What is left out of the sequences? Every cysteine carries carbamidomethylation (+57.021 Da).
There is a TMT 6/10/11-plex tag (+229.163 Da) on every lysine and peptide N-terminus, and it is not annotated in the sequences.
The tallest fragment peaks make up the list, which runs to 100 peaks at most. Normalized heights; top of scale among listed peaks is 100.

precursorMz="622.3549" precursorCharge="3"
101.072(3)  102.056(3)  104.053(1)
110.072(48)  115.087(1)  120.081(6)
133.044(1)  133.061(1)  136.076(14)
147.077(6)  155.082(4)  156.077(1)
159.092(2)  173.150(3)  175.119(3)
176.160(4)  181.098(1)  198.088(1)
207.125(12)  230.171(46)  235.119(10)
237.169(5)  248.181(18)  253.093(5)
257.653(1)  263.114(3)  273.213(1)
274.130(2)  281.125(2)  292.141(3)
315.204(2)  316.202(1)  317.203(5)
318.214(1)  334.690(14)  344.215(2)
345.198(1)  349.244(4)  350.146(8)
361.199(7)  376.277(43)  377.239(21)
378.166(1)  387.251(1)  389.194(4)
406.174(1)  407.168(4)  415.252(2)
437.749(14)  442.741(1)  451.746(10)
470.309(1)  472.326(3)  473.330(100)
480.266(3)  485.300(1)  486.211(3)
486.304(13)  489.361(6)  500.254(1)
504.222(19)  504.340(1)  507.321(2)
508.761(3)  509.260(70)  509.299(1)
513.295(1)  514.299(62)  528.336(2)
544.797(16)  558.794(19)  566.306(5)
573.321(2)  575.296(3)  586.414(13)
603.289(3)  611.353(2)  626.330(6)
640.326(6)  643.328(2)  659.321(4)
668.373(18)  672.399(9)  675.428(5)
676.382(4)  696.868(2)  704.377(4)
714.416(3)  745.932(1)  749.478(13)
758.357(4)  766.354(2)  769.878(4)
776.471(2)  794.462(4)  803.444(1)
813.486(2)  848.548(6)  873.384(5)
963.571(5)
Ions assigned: 110.07 imm H; 120.08 imm F; 136.08 imm Y; 155.08 internal PG; 207.13 internal HP-CO; 230.17 cleaved tag; 235.12 internal HP; 237.17 y2²⁺; 253.09 internal HD; 257.65 b2²⁺; 292.14 internal HPG; 334.69 b4²⁺; 349.24 a1; 350.15 internal PHD; 376.28 y1; 377.24 b1; 378.17 internal DVY; 389.19 internal HPGP; 407.17 internal GPHD; 442.74 b6-H2O²⁺; 451.75 b6²⁺; 473.33 y2; 486.30 a2; 500.25 b7-H2O²⁺; 504.22 internal PGPHD; 509.26 b7²⁺; 514.30 b2; 558.79 b8²⁺; 586.41 y3; 603.29 internal PGPHDV; 611.35 b3; 640.33 b9²⁺; 668.37 b4; 676.38 y10²⁺; 696.87 b10²⁺; 749.48 y4; 848.55 y5; 963.57 y6
Proposed sequence: FHPGPHDVYLPK
Match probability: 99%
Elemental formula: C84[13C]8H135N19[15N]2O20 | Calculated monoisotopic mass: 1864.0401 Da | Error: +1.5 ppm | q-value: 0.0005 | Source protein: Aspartate aminotransferase (GOT2, A0A669C215) | Taxon: Oreochromis niloticus | Residues whose order the peaks leave open: P5-H6

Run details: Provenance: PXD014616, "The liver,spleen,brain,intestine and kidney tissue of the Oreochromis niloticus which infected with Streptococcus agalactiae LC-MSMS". Biological source: Oreochromis niloticus niloticus. Proteins were subjected to digestion with trypsin. The peptide ions were fragmented by HCD; the mass spectrometer was Q Exactive.